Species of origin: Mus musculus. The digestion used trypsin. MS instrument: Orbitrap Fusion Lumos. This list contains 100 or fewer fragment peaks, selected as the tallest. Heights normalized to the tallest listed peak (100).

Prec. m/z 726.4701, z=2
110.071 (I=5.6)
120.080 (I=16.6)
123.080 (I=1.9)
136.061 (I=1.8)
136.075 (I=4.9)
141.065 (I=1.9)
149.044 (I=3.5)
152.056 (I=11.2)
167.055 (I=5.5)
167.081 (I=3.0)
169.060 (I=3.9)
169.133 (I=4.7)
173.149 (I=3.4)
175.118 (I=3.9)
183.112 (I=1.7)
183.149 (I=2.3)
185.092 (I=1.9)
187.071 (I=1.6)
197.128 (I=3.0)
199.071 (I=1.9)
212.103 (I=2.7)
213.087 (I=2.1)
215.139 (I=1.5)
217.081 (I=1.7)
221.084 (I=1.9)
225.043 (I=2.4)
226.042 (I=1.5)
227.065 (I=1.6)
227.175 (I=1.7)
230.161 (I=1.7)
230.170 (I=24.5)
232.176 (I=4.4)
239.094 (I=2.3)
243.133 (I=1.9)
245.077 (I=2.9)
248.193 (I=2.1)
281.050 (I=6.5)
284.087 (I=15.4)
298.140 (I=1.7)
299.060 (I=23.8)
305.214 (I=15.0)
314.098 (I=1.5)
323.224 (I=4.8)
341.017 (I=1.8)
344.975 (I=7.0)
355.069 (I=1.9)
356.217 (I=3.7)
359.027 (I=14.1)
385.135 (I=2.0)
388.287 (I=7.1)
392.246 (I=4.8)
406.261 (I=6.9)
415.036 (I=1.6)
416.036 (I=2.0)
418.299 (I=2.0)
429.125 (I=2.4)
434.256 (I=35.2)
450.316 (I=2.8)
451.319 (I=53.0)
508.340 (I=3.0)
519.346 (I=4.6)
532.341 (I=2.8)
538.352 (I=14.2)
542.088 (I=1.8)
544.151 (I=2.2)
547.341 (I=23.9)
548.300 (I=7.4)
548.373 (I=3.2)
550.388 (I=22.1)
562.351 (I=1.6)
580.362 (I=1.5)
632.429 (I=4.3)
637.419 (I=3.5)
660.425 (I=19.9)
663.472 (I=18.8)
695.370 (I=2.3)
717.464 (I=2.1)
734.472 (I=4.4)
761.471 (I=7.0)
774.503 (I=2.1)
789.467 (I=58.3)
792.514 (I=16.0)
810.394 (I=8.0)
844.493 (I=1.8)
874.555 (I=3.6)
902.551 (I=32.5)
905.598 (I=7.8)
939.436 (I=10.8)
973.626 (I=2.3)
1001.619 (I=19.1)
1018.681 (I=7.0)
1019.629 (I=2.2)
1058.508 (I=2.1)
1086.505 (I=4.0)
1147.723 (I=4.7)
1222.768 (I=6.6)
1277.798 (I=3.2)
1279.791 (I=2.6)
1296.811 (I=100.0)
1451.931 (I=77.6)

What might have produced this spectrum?
(+304.21)-ELLEIVK(+304.21)
Estimated probability: 0.99

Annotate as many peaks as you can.
305.214 -> intact tag, 356.217 -> internal-LLE, 406.261 -> a1, 434.256 -> b1, 451.319 -> y1, 519.346 -> a2, 547.341 -> b2, 550.388 -> y2, 632.429 -> a3, 660.425 -> b3, 663.472 -> y3, 717.464 -> prec-H2O++, 761.471 -> a4, 774.503 -> y4-H2O, 789.467 -> b4, 792.514 -> y4, 874.555 -> a5, 902.551 -> b5, 905.598 -> y5, 973.626 -> a6, 1001.619 -> b6, 1018.681 -> y6, 1451.931 -> prec

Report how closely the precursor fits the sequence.
The expected m/z is 726.4701, making the error 0.0 ppm.

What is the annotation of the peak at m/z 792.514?
Ion y4 is the peak at m/z 792.514: the last 4 residues (EIVK), charge 1+.

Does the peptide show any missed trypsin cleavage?
There are none.

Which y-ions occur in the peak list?
y1, y2, y3, y4, y5 and y6.